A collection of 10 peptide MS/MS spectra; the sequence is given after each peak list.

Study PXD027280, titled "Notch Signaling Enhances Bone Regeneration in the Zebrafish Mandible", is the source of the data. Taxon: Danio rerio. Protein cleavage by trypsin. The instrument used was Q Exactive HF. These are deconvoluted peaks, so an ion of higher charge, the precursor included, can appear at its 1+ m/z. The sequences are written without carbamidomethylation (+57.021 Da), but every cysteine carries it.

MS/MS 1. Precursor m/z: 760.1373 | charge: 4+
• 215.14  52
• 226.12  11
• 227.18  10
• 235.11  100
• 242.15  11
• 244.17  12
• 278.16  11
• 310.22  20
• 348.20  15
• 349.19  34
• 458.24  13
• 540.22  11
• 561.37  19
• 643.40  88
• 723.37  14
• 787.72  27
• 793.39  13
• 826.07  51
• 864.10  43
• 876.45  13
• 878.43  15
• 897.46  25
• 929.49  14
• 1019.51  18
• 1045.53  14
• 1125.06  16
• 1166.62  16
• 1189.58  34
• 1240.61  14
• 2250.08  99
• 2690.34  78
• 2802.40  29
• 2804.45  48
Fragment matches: 235.11 = b_2, 278.16 = y_2, 348.20 = b_3, 349.19 = y_3, 826.07 = y_20³⁺, 897.46 = y_22³⁺, 1019.51 = y_9, 1045.53 = b_17²⁺, 1125.06 = y_18²⁺, 1166.62 = y_10, 2690.34 = y_22
Shortlist: {"SFLTLVQCFENKQLYFASRLQDAMK": 0.90}
Error: -0.0 ppm; Cleavages seen: 9 of 24

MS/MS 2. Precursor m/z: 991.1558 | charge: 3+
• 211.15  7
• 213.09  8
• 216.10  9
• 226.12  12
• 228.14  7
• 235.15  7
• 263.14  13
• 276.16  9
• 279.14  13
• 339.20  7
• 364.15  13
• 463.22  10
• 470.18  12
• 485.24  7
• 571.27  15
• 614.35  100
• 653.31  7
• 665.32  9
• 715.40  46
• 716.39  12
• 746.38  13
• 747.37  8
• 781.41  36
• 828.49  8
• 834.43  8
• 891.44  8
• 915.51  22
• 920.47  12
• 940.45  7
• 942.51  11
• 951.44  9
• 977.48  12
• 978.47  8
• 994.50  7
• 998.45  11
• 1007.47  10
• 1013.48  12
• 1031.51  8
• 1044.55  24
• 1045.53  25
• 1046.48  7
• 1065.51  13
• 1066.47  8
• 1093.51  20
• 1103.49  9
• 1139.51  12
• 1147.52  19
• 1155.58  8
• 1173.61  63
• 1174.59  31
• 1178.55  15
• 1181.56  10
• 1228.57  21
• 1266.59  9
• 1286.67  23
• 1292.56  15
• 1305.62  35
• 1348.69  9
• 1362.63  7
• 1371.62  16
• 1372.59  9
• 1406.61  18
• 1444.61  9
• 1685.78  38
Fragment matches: 211.15 = int PL, 213.09 = int PD, 216.10 = int QS, 226.12 = b_2-H2O, 276.16 = y_2, 339.20 = int PLQ, 571.27 = b_5, 614.35 = y_5, 715.40 = y_6, 781.41 = b_7, 828.49 = y_7, 915.51 = y_8, 1044.55 = y_9, 1155.58 = y_10-H2O, 1173.61 = y_10, 1286.67 = y_11, 1685.78 = b_15
Shortlist: {"DKPETPLPDEQSYNAIEESLTPLQEK": 0.90}
Error: +3.7 ppm; Cleavages seen: 10 of 25

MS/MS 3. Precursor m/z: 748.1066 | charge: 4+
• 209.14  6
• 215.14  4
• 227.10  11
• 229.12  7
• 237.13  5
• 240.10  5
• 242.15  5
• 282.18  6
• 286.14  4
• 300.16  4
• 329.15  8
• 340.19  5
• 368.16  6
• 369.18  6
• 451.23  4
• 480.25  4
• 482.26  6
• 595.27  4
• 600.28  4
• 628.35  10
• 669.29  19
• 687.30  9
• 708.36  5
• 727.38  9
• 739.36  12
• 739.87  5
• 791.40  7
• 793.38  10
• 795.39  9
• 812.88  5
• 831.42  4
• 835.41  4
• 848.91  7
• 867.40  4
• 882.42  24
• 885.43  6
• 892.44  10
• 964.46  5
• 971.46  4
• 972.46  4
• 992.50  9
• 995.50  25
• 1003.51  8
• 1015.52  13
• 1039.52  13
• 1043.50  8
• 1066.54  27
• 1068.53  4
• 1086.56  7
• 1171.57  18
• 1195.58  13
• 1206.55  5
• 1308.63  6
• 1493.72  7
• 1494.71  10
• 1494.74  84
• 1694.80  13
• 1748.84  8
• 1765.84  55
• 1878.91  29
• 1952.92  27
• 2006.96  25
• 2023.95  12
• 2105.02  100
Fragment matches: 227.10 = int PE, 240.10 = b_2-NH3, 286.14 = int SPT, 340.19 = int PEI, 368.16 = b_3-NH3, 482.26 = int PEIAA, 600.28 = b_5, 669.29 = b_6-H2O, 687.30 = b_6, 727.38 = y_5, 739.36 = y_11-NH3²⁺, 867.40 = b_8-H2O, 964.46 = b_9-H2O, 971.46 = y_7, 972.46 = y_7 13C, 1066.54 = y_8-H2O, 1171.57 = y_9, 1195.58 = y_20²⁺, 1308.63 = y_10, 1494.71 = y_11, 1694.80 = y_13, 1748.84 = y_14-NH3, 1765.84 = y_14, 1878.91 = y_15, 2105.02 = y_17
Shortlist: {"QQQSQSPTPEIAAEWHSLEDFYNRK": 0.90}
Error: -1.0 ppm; Cleavages seen: 11 of 24

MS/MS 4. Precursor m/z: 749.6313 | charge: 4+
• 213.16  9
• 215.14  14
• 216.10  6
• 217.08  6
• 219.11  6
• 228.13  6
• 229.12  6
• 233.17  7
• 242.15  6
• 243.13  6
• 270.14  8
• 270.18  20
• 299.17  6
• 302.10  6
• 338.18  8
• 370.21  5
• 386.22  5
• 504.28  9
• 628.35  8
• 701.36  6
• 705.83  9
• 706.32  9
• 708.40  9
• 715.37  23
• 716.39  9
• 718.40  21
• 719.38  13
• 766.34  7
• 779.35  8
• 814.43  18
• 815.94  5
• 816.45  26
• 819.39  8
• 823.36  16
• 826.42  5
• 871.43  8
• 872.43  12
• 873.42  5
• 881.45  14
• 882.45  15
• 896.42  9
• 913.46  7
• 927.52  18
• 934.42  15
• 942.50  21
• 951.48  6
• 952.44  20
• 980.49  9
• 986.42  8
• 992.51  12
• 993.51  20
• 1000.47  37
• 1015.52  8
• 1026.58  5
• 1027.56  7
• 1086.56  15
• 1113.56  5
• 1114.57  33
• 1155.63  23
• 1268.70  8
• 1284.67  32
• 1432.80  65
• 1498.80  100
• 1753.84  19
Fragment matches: 706.32 = b_6-H2O, 708.40 = y_13²⁺, 715.37 = y_7, 814.43 = y_8, 815.94 = y_16²⁺, 819.39 = b_7-H2O, 927.52 = y_9, 934.42 = b_8-H2O, 952.44 = b_8, 1026.58 = y_10, 1155.63 = y_11, 1268.70 = y_12
Shortlist: {"EEQIHSIDIGNEGSAFIEVLVGHSTSVK": 0.90}
Error: +0.9 ppm; Cleavages seen: 9 of 27

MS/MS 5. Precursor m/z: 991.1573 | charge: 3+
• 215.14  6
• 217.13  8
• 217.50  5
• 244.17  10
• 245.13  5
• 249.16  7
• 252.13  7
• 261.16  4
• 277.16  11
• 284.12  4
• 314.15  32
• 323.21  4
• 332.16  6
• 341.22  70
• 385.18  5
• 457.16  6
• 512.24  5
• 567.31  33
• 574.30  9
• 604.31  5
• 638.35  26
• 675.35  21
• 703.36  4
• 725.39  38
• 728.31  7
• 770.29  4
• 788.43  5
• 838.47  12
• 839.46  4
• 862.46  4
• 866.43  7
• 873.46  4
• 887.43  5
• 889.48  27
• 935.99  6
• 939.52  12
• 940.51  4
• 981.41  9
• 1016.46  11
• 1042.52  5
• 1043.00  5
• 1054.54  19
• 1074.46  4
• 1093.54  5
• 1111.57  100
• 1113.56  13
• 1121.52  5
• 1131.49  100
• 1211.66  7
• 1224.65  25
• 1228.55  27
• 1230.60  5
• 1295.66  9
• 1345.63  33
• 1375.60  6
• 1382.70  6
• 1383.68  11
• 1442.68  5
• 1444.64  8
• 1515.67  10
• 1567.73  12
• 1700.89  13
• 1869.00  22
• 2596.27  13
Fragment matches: 215.14 = b_2, 217.13 = int PF-CO, 244.17 = y_2, 245.13 = int PF, 252.13 = int PPG, 314.15 = int PFS-H2O, 323.21 = y_3-H2O, 332.16 = int PFS, 341.22 = y_3, 457.16 = int PDED, 567.31 = y_5, 574.30 = int PPGPPQ, 604.31 = y_12-NH3²⁺, 638.35 = y_6, 725.39 = y_7, 788.43 = b_8, 838.47 = y_8, 887.43 = y_26³⁺, 889.48 = b_9, 939.52 = y_9, 1054.54 = y_10, 1111.57 = y_11, 1224.65 = y_12, 1230.60 = b_12, 1345.63 = b_13, 1382.70 = y_14, 1442.68 = b_14
Shortlist: {"TIPPGPPQTPDEDPFSALGDTLSAPEPPK": 0.99}
Error: +0.1 ppm; Cleavages seen: 18 of 28

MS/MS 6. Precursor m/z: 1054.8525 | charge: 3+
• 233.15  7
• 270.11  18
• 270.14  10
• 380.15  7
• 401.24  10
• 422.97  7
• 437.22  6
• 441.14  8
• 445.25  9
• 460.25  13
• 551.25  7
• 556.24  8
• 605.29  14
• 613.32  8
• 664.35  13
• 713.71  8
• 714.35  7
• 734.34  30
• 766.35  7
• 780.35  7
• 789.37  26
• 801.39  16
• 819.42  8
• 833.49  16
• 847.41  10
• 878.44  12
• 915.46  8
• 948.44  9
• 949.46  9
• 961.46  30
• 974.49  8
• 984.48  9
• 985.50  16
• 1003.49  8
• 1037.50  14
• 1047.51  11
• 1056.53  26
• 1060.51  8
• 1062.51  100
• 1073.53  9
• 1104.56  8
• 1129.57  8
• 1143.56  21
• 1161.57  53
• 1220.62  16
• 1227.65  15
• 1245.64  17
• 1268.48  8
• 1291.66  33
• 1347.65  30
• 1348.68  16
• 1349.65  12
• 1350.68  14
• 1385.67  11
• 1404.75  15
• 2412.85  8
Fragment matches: 270.11 = int PGD, 605.29 = y_5, 734.34 = y_6, 847.41 = y_7, 961.46 = y_8, 985.50 = b_10, 1062.51 = y_9, 1143.56 = y_10-H2O, 1161.57 = y_10, 1227.65 = b_12-H2O, 1245.64 = b_12, 1347.65 = y_11
Shortlist: {"ISPGDPSFIAFINNNDLWVTNIETAEER": 0.90}
Error: +1.6 ppm; Cleavages seen: 9 of 27

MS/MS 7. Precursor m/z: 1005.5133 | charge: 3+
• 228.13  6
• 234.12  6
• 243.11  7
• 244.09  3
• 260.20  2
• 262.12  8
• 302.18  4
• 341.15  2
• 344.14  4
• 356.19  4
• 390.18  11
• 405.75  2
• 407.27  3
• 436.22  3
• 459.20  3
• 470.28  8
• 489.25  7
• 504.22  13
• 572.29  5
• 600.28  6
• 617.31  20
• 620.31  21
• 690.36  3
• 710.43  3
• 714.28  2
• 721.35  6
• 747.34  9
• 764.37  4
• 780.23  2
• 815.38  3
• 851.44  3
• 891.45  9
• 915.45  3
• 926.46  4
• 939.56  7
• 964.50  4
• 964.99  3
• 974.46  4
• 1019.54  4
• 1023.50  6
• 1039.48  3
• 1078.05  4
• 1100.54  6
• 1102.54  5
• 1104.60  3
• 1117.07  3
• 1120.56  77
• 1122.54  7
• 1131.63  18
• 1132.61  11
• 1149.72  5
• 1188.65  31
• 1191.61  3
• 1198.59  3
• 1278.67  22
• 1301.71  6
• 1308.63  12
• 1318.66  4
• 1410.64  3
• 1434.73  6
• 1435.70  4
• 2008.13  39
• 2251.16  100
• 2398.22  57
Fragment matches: 228.13 = int NI, 234.12 = a_2, 243.11 = int QN, 260.20 = y_2, 262.12 = b_2, 356.19 = int QNI, 390.18 = b_3, 407.27 = y_3, 504.22 = b_4, 600.28 = b_5-NH3, 617.31 = b_5, 721.35 = y_6-NH3, 747.34 = b_6-NH3, 764.37 = b_6, 891.45 = b_16²⁺, 926.46 = y_8, 1023.50 = y_9, 1102.54 = y_10-H2O, 1117.07 = y_21-H2O²⁺, 1120.56 = y_10, 1434.73 = y_13, 2251.16 = y_21, 2398.22 = y_22
Shortlist: {"NFQNIFPPSATLHLSNIPPSTTDDFLK": 0.90}
Error: -0.2 ppm; Cleavages seen: 12 of 26

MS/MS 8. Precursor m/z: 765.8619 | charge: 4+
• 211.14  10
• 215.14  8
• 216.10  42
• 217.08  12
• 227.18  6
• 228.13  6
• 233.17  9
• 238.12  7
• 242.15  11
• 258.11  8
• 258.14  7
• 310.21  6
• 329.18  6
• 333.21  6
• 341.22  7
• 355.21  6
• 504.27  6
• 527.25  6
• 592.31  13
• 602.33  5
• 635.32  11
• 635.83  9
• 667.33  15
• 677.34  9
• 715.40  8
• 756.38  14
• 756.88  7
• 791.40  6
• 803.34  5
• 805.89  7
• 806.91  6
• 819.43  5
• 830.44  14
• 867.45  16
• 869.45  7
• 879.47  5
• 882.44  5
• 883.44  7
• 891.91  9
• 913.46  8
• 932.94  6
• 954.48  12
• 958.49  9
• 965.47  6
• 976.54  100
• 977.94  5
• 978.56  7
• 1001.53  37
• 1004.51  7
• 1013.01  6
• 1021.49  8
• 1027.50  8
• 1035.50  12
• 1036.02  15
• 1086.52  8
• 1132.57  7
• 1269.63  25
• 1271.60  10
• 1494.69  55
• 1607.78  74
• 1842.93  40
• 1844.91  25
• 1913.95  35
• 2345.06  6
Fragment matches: 216.10 = b_2, 329.18 = b_3, 333.21 = y_3, 527.25 = b_5-H2O, 592.31 = y_5, 635.32 = y_11²⁺, 803.34 = b_7, 806.91 = y_14²⁺, 819.43 = y_7, 913.46 = y_16-NH3²⁺, 1001.53 = y_9-NH3, 1013.01 = y_18-NH3²⁺, 1132.57 = y_10, 1269.63 = y_11, 1842.93 = y_16, 1913.95 = y_17
Shortlist: {"TNISEEESEQATEMLVHNAQNLMQSVK": 0.90}
Error: +0.3 ppm; Cleavages seen: 11 of 26

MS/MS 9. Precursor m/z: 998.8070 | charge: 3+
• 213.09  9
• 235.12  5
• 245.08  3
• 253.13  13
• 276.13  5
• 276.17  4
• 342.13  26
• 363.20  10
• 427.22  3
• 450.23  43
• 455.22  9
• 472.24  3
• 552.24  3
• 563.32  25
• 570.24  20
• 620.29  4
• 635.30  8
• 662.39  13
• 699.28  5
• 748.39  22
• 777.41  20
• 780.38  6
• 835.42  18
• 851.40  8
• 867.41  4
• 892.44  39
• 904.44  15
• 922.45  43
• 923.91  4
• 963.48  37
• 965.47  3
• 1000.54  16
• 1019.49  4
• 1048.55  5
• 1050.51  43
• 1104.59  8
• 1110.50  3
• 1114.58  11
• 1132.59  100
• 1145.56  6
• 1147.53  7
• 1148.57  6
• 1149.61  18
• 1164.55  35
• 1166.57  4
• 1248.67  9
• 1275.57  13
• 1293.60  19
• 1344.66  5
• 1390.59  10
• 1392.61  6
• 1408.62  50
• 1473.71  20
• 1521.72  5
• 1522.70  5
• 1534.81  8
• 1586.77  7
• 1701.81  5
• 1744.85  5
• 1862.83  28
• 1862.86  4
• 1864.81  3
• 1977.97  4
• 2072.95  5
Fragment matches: 213.09 = int PD, 245.08 = int DE, 276.17 = y_2, 342.13 = int PDE, 363.20 = y_3, 450.23 = y_4, 455.22 = b_4-NH3, 472.24 = b_4, 563.32 = y_5, 570.24 = int PDEID, 635.30 = b_5, 662.39 = y_6, 699.28 = int PDEIDE, 748.39 = b_6, 777.41 = y_7, 835.42 = b_7, 892.44 = y_8, 904.44 = b_8-H2O, 922.45 = b_8, 963.48 = y_9, 1019.49 = b_9, 1050.51 = y_10, 1104.59 = a_10, 1114.58 = b_10-H2O, 1132.59 = b_10, 1147.53 = y_11-NH3, 1164.55 = y_11, 1275.57 = y_12-H2O, 1293.60 = y_12, 1344.66 = b_12, 1408.62 = y_13, 1473.71 = b_13, 1521.72 = y_14, 1701.81 = b_15, 1862.83 = y_17, 2072.95 = y_19
Shortlist: {"KLDDYLSSPLPDEIDENSADDVISSTR": 0.99}
Error: +0.1 ppm; Cleavages seen: 21 of 26

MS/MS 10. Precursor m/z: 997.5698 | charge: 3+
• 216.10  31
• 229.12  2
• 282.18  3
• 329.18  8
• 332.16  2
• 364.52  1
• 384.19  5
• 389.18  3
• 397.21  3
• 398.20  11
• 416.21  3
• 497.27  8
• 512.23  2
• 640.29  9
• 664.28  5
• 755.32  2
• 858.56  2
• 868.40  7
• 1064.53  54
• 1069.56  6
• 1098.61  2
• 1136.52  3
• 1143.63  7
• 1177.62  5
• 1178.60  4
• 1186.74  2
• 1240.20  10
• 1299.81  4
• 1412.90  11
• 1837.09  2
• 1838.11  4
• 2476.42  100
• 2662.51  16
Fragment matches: 216.10 = b_2, 229.12 = int ID, 282.18 = int PAL, 329.18 = b_3, 397.21 = y_3, 398.20 = b_4-H2O, 416.21 = b_4, 497.27 = b_5-H2O, 512.23 = y_4, 640.29 = y_5, 755.32 = y_6, 868.40 = y_7, 1064.53 = y_9, 1177.62 = y_10, 2476.42 = y_22, 2662.51 = y_24
Shortlist: {"SQISVPALPRPILQSLLLPVIDQDYSK": 0.90}
Error: +0.8 ppm; Cleavages seen: 11 of 26